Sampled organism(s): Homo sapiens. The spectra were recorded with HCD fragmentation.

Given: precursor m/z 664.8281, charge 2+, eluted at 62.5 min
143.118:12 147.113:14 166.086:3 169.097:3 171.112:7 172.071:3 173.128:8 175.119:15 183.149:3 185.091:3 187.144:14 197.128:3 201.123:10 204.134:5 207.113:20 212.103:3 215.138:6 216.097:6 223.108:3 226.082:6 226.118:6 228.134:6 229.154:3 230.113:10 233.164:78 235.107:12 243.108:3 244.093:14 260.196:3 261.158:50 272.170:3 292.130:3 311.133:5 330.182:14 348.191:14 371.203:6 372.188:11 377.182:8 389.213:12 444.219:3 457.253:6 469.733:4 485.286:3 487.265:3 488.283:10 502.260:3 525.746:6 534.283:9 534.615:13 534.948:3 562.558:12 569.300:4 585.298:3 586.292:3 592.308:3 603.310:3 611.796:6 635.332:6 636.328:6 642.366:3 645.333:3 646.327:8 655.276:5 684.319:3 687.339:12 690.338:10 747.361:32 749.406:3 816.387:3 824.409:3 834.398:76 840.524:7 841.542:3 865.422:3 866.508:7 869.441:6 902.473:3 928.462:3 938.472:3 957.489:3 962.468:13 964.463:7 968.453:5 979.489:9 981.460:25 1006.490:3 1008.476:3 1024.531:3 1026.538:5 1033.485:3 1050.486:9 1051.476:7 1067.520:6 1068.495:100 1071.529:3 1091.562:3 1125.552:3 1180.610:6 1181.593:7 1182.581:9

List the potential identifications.
FLSFSGSDVQNK (prob. 99%)

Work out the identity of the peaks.
147.113 is y1; 389.213 is y3; 488.283 is y4; 603.310 is y5; 690.338 is y6; 747.361 is y7; 834.398 is y8; 981.460 is y9; 1181.593 is y11; 261.158 is b2; 348.191 is b3; 1068.495 is b10; 371.203 is y3-18; 372.188 is y3-17; 585.298 is y5-18; 816.387 is y8-18; 525.746 is y10-18^2; 330.182 is b3-18; 1050.486 is b10-18; 1051.476 is b10-17; 233.164 is a2; 173.128 is int(LS-28); 201.123 is int(LS); 207.113 is int(SF-28); 228.134 is int(VQ); 235.107 is int(SF); 243.108 is int(QN); 292.130 is int(FSG)